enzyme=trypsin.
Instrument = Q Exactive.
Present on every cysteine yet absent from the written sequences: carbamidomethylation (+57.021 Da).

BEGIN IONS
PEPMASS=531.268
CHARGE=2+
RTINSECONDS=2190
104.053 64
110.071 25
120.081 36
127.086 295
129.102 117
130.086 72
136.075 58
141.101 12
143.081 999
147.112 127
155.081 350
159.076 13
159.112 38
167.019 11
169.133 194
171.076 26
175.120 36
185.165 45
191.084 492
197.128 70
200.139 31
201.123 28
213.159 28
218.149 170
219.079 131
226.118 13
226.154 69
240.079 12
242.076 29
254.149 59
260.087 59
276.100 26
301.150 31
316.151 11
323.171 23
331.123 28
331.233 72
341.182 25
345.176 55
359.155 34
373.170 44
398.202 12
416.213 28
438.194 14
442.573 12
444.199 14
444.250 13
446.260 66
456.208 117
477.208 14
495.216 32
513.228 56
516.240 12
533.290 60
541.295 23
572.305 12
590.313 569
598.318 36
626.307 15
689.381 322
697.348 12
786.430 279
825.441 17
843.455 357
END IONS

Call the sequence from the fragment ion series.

The precursor is at m/z 531.268, its charge is 2+, and its neutral mass is 1060.521 Da.

Series: y; read from: C-terminus; start: water plus a proton (19.018):
y1 147.112: +128.094 = K
y2 218.149: +71.037 = A
y3 331.233: +113.084 = L/I
y4 446.260: +115.027 = D
y5 533.290: +87.030 = S
y6 590.313: +57.023 = G
y7 689.381: +99.068 = V
y8 786.430: +97.049 = P
y9 843.455: +57.025 = G
From the final y ion to the full peptide (MH+): 218.07 = possibly A + M(+15.99), or M + S (order not shown)

b series | from N-terminus | start H+ (1.007):
b2 219.079: +218.072 = possibly A + M(+15.99), or M + S (order not shown)
b3 276.100: +57.021 = G

From these steps alone: (218.072 Da)GPVGSDLAK. Leu and Ile weigh the same, so both are written L.

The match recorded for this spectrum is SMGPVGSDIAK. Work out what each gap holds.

The gap of 218.072 is SM, calculated 218.073.
Its calculated mass is 1060.522 Da, and the precursor gives 1060.521.

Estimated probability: 99%
Annotation:
- 147.112: y1
- 218.149: y2
- 331.233: y3
- 446.260: y4
- 533.290: y5
- 590.313: y6
- 689.381: y7
- 786.430: y8
- 843.455: y9
- 219.079: b2
- 276.100: b3
- 129.102: y1-H2O
- 130.086: y1-NH3
- 200.139: y2-H2O
- 201.123: y2-NH3
- 572.305: y6-H2O
- 825.441: y9-H2O
- 191.084: a2
- 127.086: GP-CO internal
- 155.081: GP internal
- 169.133: PV-CO internal
- 197.128: PV internal
- 242.076: GSD-H2O internal
- 254.149: GPV internal
- 260.087: GSD internal
- 316.151: SDI internal
- 341.182: PVGS internal
- 359.155: VGSD internal
- 373.170: GSDI internal
- 456.208: PVGSD internal
- 104.053: immonium M